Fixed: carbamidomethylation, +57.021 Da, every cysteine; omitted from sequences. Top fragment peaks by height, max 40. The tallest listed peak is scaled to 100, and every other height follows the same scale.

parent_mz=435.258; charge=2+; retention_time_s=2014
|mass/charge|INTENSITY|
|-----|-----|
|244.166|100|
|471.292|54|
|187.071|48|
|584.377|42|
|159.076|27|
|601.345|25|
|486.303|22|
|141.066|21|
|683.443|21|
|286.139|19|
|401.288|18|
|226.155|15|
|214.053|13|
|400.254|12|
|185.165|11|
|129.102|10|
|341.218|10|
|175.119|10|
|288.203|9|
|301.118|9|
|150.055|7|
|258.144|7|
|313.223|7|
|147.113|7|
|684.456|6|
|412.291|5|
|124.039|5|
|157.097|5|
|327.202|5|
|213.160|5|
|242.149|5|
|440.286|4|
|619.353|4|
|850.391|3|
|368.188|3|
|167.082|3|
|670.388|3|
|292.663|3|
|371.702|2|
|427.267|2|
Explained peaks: 147.11 y1+, 244.17 y2+, 400.25 y4+, 471.29 y5+, 584.38 y6+, 683.44 y7+, 187.07 b2+, 286.14 b3+, 129.10 y1-H2O+, 226.16 y2-H2O+, 159.08 a2+, 258.14 a3+, 157.10 int GV, 185.17 int VL-CO, 213.16 int VL, 242.15 int LAG, 341.22 int VLAG
Shortlist: {"GEVLAGVPK": "very strong"}
Mods: none; Chemical formula: C39H68N10O12; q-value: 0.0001; Precursor neutral mass: 868.501 Da; Residues the ladder does not order: G1-E2, G6-V7

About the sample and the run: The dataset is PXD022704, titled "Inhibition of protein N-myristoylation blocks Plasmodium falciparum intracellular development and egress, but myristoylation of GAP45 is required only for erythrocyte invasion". The origin of the sample is Plasmodium falciparum 3D7. Recorded for this sample: strain: 3D7; material: schizont-stage parasites (saponin-lysed infected erythrocytes); treatment: vehicle (DMSO); time: 11 hours labelling, 34 to 45 hours post-invasion; medium: RPMI 1640 with Albumax II; extract: YnMyr-labelled proteins, neutravidin enriched. Enzyme: trypsin. Acquisition was done on Q Exactive.